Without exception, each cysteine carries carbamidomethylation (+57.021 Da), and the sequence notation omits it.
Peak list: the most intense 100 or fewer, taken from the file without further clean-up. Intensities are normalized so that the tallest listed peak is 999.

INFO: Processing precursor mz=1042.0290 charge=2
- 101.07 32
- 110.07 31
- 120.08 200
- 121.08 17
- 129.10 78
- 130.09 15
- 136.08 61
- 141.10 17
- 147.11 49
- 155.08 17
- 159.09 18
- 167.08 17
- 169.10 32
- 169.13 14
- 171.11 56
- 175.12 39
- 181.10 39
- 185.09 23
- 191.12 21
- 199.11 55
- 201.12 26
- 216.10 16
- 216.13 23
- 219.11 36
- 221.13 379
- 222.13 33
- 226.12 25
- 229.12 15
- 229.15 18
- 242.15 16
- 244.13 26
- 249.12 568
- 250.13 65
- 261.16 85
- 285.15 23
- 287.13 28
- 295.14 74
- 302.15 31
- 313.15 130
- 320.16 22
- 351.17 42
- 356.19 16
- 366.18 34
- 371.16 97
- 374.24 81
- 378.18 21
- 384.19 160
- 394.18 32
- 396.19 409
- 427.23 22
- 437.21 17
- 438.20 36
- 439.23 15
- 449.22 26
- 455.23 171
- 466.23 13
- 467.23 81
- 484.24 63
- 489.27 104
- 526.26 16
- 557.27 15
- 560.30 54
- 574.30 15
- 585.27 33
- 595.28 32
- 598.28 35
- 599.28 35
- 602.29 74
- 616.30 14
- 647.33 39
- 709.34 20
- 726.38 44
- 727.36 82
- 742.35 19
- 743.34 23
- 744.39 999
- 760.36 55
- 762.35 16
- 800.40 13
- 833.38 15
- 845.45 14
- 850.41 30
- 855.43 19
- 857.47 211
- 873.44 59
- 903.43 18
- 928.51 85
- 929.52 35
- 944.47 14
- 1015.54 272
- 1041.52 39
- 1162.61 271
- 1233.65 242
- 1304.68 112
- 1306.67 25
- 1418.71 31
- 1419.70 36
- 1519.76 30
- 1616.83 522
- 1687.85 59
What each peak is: {"147.11": "y1", "261.16": "y2", "374.24": "y3", "489.27": "y4", "560.30": "y5", "647.33": "y6", "744.39": "y7", "857.47": "y8", "928.51": "y9", "1015.54": "y10", "1162.61": "y11", "1233.65": "y12", "1304.68": "y13", "1519.76": "y15", "1616.83": "y16", "249.12": "b2", "396.19": "b3", "467.23": "b4", "850.41": "b8", "129.10": "y1-H2O", "130.09": "y1-NH3", "244.13": "y2-NH3", "726.38": "y7-H2O", "727.36": "y7-NH3", "800.40": "y16-NH3^2", "378.18": "b3-H2O", "449.22": "b4-H2O", "762.35": "b7-NH3", "833.38": "b8-NH3", "903.43": "b9-H2O", "1419.70": "b14-NH3", "221.13": "a2", "439.23": "a4", "141.10": "int(AP-CO)", "167.08": "int(PS-H2O)", "169.10": "int(AP)", "171.11": "int(PT-CO)", "181.10": "int(PT-H2O)", "185.09": "int(PS)", "191.12": "int(FA-CO)", "199.11": "int(PT)", "201.12": "int(DL-CO)", "216.10": "int(TN)", "219.11": "int(FA)", "229.12": "int(DL)", "287.13": "int(TNA)", "295.14": "int(PTN-H2O)", "313.15": "int(PTN)", "366.18": "int(FFA)", "371.16": "int(PSAD)", "384.19": "int(APTN)", "455.23": "int(PTNAA)", "484.24": "int(PSADL)", "598.28": "int(PSADLN)", "602.29": "int(PTNAAF)", "120.08": "imm(F)", "121.08": "imm(F) isotope", "222.13": "a2 isotope", "250.13": "b2 isotope"}
Peptide: TFFAPTNAAFSALPSADLNK (prob. 99%)
Modifications: none; Mass error: +0.6 ppm; Matched intensity: 85%; Taxon: Danio rerio; Observed mass: 2082.043 Da; Residues whose order the peaks leave open: T1-F2, T6-N7

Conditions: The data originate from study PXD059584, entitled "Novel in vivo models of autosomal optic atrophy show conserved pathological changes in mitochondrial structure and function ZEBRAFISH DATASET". The material is from Danio rerio. The sample: material: larval heads. The protein sample was treated with trypsin for digestion. Data were collected on Q Exactive. Fragments with a clear isotope pattern were recalculated as singly charged ions.